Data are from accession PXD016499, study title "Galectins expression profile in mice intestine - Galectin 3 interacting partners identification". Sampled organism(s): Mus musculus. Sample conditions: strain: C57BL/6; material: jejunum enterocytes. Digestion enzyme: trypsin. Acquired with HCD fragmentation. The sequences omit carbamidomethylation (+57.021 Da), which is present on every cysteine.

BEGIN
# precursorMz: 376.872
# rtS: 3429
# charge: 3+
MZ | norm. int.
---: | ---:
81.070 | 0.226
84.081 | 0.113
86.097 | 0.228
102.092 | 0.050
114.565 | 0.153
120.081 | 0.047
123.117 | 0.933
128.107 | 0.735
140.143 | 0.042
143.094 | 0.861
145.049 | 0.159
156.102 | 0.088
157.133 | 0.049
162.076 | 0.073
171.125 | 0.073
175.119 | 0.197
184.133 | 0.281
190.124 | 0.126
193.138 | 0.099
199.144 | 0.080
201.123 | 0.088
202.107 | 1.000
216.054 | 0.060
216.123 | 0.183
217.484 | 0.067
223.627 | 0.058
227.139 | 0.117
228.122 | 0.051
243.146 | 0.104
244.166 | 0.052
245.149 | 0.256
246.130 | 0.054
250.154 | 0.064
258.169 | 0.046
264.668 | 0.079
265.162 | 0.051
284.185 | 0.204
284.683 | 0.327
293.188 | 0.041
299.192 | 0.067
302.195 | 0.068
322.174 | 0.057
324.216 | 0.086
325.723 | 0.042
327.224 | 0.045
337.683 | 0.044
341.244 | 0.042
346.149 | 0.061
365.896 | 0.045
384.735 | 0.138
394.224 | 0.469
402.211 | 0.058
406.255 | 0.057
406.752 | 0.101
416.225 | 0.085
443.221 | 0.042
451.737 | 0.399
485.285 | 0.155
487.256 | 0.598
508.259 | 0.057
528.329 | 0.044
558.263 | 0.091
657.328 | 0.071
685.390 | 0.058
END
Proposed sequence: [+42.0106]-LADLVERDR
Conf.: leaning
Annotated peaks: 86.097 [immonium L/I]; 128.107 [a1]; 156.102 [b1]; 175.119 [y1]; 199.144 [a2]; 223.627 [y3++]; 227.139 [b2]; 337.683 [y5++]; 394.224 [y6++]; 443.221 [y7-NH3++]; 451.737 [y7++]; 487.256 [y8++]; 558.263 [y4-NH3]; 657.328 [y5-NH3]